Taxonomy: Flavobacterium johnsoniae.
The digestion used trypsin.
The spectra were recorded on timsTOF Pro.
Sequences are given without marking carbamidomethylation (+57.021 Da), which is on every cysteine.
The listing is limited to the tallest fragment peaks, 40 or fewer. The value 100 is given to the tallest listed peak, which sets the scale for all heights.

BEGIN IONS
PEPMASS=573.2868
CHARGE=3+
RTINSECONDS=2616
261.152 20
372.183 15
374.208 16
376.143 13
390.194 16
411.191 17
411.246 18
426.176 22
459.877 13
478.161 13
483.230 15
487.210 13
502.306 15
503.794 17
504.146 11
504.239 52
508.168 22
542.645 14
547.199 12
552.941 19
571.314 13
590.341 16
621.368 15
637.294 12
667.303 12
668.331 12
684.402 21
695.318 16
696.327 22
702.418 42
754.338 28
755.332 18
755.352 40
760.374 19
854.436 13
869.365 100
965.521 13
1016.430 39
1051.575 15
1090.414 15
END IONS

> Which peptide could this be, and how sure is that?
LSKPLYFDSYNENK
Probability correct: 0.99
Other contenders: nothing close

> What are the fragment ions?
261.152: y2 +NK, 390.194: y3 +E, 504.239: y4 +N, 667.303: y5 +Y, 754.338: y6 +S, 869.365: y7 +D, 1016.430: y8 +F, 695.318: y11 2+ +PLY, 702.418: b6, 372.183: y3-H2O, 487.210: y4-NH3, 426.176: y7-H2O 2+, 684.402: b6-H2O, 374.208: internal PLY

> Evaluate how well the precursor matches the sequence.
Since the calculated m/z is 573.2859, the error works out to +1.6 ppm.

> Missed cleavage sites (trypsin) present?
No missed sites.